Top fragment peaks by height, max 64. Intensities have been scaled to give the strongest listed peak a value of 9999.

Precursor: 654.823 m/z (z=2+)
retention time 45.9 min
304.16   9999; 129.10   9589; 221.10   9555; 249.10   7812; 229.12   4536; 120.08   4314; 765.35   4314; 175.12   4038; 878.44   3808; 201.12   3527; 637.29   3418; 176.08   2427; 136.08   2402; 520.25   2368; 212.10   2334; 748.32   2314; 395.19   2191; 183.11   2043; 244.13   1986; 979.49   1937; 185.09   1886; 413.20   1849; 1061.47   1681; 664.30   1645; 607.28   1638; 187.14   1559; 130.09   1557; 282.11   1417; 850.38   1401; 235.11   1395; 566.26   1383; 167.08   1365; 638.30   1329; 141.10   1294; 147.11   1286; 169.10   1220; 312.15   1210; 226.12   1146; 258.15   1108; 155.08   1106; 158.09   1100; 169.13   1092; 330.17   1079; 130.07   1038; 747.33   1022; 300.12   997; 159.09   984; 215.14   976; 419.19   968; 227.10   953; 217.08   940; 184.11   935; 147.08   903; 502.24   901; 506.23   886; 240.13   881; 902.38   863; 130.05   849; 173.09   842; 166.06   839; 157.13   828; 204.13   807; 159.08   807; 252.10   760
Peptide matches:
  LDTTLQAFDER (0.50)
  LDTTIQAFDER (0.50)
Leucine and isoleucine cannot be told apart here.
Precursor neutral mass: 1307.631 Da
Peaks accounted for (first sequence): 175.12 (y1); 304.16 (y2); 419.19 (y3); 566.26 (y4); 637.29 (y5); 765.35 (y6); 878.44 (y7); 979.49 (y8); 229.12 (b2); 330.17 (b3); 158.09 (y1-NH3); 747.33 (y6-H2O); 748.32 (y6-NH3); 312.15 (b3-H2O); 413.20 (b4-H2O); 201.12 (a2); 120.08 (immonium F)

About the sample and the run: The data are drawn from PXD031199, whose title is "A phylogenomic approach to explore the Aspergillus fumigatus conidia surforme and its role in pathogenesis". Sample conditions: material: conidial surface peptides (trypsin shaving); medium: potato dextrose agar. Proteolytic enzyme: trypsin. Source instrument: Q Exactive HF.